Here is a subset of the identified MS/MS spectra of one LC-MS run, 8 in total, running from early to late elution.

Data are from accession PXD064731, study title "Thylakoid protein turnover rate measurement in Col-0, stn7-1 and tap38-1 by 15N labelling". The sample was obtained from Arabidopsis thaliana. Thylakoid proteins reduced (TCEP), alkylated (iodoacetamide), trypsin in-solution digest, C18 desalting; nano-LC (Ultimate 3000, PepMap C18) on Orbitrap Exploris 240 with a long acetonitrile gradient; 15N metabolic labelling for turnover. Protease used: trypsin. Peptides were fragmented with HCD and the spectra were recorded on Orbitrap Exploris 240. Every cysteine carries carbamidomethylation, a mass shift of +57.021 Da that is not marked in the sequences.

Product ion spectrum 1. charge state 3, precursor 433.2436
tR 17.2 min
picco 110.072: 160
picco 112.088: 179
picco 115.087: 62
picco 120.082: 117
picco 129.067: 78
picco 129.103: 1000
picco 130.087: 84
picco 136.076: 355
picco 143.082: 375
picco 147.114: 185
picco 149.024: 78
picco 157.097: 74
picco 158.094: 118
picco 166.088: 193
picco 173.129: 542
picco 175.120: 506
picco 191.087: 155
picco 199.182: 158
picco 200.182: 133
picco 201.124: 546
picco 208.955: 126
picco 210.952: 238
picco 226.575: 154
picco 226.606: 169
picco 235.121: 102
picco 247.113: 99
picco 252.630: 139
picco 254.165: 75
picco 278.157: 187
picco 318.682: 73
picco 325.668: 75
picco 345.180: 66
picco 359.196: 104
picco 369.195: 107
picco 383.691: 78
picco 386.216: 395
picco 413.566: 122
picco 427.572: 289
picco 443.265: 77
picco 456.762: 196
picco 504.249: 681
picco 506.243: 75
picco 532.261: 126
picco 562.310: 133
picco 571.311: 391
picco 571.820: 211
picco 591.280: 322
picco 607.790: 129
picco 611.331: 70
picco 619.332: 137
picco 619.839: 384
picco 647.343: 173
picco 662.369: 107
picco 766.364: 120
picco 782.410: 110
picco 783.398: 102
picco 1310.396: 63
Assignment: RPRPEYIPNR (99%)
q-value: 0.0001
Measured neutral mass: 1296.709 Da
Stretches of unproven order: R3-E5, Y6-I7, P8-N9
Peaks accounted for:
175.120	y1
386.216	y3
662.369	y5
571.311	y9^2+
254.165	b2
318.682	b5^2+
456.762	b7^2+
562.310	b9^2+
158.094	y1-NH3
369.195	y3-NH3
619.332	b5-NH3
782.410	b6-NH3
427.572	precursor-NH3^3+
112.088	imm. R-NH3
136.076	imm. Y

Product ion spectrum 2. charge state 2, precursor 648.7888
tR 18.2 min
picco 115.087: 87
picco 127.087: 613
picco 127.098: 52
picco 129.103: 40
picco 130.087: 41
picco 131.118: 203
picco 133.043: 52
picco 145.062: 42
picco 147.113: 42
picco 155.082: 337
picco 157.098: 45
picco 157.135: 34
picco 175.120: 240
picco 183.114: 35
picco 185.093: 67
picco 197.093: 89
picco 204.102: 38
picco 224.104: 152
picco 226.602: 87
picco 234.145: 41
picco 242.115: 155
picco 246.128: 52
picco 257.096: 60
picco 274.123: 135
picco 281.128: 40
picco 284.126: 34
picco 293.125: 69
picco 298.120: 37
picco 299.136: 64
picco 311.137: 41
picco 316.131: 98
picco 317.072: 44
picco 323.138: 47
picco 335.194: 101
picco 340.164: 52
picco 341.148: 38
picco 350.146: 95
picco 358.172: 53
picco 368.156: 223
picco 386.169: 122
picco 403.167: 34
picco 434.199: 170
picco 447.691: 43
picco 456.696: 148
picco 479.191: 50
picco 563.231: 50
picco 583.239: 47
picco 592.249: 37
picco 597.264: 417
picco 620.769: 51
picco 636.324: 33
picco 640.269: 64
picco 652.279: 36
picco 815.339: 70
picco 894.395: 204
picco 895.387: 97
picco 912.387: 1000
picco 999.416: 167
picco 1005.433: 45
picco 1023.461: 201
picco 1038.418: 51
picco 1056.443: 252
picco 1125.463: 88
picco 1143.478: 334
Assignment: LCEEESDVTSK (90%)
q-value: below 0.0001
Measured neutral mass: 1295.563 Da
Stretches of unproven order: S6-V8
Peaks accounted for:
147.113	y1
234.145	y2
335.194	y3
636.324	y6
894.395	y8
1023.461	y9
592.249	y10^2+
274.123	b2
403.167	b3
129.103	y1-H2O
130.087	y1-NH3
1005.433	y9-H2O
583.239	y10-H2O^2+
246.128	a2
640.269	precursor-NH3^2+
133.043	imm. C(cam)

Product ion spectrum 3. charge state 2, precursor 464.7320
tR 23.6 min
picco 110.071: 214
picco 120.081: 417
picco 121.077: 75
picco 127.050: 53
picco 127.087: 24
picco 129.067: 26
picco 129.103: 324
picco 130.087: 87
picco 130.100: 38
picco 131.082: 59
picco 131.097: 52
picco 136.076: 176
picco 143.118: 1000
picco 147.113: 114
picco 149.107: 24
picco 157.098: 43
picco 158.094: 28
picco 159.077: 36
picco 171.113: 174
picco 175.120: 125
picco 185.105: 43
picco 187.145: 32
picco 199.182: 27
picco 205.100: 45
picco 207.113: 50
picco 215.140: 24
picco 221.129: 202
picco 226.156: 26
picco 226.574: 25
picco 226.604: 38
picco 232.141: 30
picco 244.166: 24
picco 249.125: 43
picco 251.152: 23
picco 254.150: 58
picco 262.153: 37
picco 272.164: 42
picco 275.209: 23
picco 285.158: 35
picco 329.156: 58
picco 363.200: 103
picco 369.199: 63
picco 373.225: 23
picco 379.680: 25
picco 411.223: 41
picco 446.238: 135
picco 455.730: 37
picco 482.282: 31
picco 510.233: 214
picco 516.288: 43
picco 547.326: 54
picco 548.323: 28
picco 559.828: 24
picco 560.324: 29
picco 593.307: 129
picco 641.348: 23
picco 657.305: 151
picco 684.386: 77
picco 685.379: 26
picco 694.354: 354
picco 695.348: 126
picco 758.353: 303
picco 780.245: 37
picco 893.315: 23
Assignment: GITFM[+15.9949]TSR (99%)
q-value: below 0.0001
Measured neutral mass: 927.449 Da
Stretches of unproven order: G1-I2
Peaks accounted for:
175.120	y1
262.153	y2
363.200	y3
510.233	y4
657.305	y5
329.156	y5^2+
758.353	y6
379.680	y6^2+
171.113	b2
272.164	b3
158.094	y1-NH3
446.238	y4-CH4SO
593.307	y5-CH4SO
694.354	y6-CH4SO
254.150	b3-H2O
143.118	a2
244.166	a3
455.730	precursor-H2O^2+
187.145	int(IT-CO)
215.140	int(IT)
221.129	int(TF-CO)
249.125	int(TF)
120.081	imm. F

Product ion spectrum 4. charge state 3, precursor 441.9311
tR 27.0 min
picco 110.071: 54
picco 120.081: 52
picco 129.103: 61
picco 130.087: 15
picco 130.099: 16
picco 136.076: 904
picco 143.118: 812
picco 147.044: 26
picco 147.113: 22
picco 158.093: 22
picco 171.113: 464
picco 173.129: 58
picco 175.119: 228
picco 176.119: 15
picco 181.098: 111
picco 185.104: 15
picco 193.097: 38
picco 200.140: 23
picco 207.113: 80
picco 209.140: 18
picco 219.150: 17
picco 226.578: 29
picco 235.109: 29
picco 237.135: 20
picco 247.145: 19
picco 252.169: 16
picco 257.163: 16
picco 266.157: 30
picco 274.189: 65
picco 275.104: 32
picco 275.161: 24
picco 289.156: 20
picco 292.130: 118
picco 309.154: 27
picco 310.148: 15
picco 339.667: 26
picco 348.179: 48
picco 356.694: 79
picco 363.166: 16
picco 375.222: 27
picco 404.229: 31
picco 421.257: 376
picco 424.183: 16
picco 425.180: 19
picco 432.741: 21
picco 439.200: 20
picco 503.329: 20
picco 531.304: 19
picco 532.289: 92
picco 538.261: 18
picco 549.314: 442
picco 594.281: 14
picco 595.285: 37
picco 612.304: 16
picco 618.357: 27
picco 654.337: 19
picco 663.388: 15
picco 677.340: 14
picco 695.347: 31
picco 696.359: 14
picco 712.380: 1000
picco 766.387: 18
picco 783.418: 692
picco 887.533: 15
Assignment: TVHVGVLDSLKR (90%)
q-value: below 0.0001
Measured neutral mass: 1322.771 Da
Stretches of unproven order: T1-V2, H3-V4, G5-L7, S9-K11
Peaks accounted for:
175.119	y1
503.329	y4
252.169	y4^2+
618.357	y5
887.533	y8
375.222	y10^3+
158.093	y1-NH3
200.140	y3-NH3^2+
173.129	a2
110.071	imm. H

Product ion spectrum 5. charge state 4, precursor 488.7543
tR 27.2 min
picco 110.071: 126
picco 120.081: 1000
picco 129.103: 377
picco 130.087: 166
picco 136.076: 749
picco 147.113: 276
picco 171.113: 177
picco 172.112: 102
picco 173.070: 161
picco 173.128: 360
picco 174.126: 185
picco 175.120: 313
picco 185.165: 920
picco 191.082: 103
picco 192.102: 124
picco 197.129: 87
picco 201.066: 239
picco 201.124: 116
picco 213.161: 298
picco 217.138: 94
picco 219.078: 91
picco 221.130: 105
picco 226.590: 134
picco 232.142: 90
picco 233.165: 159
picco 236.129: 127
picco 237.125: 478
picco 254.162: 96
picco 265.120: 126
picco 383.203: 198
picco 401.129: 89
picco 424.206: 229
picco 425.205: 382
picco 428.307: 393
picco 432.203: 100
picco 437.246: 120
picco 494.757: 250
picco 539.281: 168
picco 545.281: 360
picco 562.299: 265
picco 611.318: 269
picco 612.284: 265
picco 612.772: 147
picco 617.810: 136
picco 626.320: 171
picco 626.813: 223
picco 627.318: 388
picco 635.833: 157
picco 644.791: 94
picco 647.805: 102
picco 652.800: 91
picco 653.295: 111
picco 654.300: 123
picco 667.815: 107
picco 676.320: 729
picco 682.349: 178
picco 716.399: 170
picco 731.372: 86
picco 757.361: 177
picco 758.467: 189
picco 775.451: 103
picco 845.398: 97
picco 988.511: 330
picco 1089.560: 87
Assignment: RPEIDAFSEELRPHQK (90%)
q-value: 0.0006
Measured neutral mass: 1950.988 Da
Stretches of unproven order: R1-P2, I4-D5, S8-Q15
Peaks accounted for:
147.113	y1
562.299	y9^2+
635.833	y10^2+
254.162	b2
383.203	b3
611.318	b5
682.349	b6
129.103	y1-H2O
130.087	y1-NH3
627.318	y10-NH3^2+
110.071	imm. H
120.081	imm. F

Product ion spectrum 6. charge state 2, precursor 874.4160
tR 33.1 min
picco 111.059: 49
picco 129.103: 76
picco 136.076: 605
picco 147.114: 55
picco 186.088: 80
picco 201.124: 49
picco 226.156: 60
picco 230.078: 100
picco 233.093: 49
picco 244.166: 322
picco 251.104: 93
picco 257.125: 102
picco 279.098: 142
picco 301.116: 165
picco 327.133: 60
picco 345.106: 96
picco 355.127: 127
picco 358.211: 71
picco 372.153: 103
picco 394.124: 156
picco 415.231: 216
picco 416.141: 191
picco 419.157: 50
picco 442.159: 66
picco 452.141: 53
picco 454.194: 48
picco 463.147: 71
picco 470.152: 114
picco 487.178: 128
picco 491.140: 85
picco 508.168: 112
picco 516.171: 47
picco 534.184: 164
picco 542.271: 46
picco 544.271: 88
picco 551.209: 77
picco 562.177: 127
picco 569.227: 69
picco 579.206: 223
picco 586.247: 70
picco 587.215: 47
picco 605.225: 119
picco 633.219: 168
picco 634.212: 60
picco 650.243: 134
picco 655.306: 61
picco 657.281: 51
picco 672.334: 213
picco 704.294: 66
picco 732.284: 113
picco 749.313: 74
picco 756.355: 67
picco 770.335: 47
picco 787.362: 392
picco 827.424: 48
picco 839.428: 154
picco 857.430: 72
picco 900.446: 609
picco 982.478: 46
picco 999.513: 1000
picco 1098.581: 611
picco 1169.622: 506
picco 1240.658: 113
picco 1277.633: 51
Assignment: YDDNAAVVIDQEGNPK (99%)
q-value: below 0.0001
Organism: Arabidopsis thaliana
Measured neutral mass: 1746.817 Da
Stretches of unproven order: Y1-D2
Peaks accounted for:
147.114	y1
244.166	y2
358.211	y3
415.231	y4
544.271	y5
672.334	y6
787.362	y7
900.446	y8
999.513	y9
1098.581	y10
1169.622	y11
1240.658	y12
279.098	b2
394.124	b3
508.168	b4
579.206	b5
650.243	b6
749.313	b7
129.103	y1-H2O
226.156	y2-H2O
655.306	y6-NH3
770.335	y7-NH3
982.478	y9-NH3
491.140	b4-NH3
562.177	b5-NH3
633.219	b6-NH3
732.284	b7-NH3
251.104	a2
551.209	a5
186.088	int(NA)
230.078	int(DN)
257.125	int(NAA)
301.116	int(DNA)
345.106	int(DDN)
372.153	int(DNAA)
416.141	int(DDNA)
136.076	imm. Y

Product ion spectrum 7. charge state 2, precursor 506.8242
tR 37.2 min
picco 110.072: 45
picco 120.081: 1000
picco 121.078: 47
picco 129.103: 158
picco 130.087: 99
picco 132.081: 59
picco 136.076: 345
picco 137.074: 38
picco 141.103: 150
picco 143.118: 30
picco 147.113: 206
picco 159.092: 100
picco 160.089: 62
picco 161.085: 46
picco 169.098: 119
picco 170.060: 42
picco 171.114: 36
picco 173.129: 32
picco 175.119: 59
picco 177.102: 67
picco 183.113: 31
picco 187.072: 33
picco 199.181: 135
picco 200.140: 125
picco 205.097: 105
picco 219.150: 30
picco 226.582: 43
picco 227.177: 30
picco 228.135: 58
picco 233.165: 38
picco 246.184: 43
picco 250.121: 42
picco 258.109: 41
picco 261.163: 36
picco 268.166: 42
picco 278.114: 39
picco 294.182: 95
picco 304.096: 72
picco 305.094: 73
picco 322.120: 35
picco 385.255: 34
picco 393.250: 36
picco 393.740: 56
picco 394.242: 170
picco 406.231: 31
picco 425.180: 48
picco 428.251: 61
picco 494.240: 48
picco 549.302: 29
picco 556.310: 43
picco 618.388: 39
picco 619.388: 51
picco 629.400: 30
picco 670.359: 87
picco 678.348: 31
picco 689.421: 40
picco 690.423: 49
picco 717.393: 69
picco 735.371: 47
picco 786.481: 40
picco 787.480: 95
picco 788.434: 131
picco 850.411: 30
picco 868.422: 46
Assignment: LLPAVITASK (90%)
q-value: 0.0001
Measured neutral mass: 1011.634 Da
Stretches of unproven order: V5-I6, T7-S9
Peaks accounted for:
147.113	y1
406.231	y4
618.388	y6
689.421	y7
786.481	y8
393.740	y8^2+
227.177	b2
129.103	y1-H2O
130.087	y1-NH3
199.181	a2

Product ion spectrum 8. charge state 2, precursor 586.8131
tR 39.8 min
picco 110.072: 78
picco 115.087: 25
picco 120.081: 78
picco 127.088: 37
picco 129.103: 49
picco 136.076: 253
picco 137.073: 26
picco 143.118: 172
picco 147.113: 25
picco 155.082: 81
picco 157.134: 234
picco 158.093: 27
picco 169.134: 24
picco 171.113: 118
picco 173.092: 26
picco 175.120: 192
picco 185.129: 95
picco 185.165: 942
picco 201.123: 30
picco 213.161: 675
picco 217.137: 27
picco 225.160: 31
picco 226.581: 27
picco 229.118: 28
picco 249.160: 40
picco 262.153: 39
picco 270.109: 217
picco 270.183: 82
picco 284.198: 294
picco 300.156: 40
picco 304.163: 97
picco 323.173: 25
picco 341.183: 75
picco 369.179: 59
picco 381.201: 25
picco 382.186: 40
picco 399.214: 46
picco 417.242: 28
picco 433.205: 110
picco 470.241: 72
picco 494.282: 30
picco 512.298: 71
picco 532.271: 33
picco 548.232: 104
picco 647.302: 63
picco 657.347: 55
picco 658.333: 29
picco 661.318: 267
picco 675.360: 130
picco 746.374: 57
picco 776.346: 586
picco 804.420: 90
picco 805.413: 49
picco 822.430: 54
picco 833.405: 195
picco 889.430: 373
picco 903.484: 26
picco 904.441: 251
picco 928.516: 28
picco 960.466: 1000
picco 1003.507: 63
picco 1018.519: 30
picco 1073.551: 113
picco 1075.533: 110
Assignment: VLAIDIDEER (99%)
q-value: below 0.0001
Measured neutral mass: 1171.612 Da
Stretches of unproven order: none
Peaks accounted for:
175.120	y1
304.163	y2
433.205	y3
548.232	y4
661.318	y5
776.346	y6
889.430	y7
960.466	y8
1073.551	y9
213.161	b2
284.198	b3
158.093	y1-NH3
185.165	a2
157.134	int(LA-CO)
185.129	int(LA)
201.123	int(ID-CO)
229.118	int(ID)
300.156	int(AID)
Likely interfering peptide: GLVASVDDLER (2+, m/z 587.31): b2 171.113, b3 270.183, y4 532.271, y5 647.302, y6 746.374, y7 833.405, y8 904.441, y9 1003.507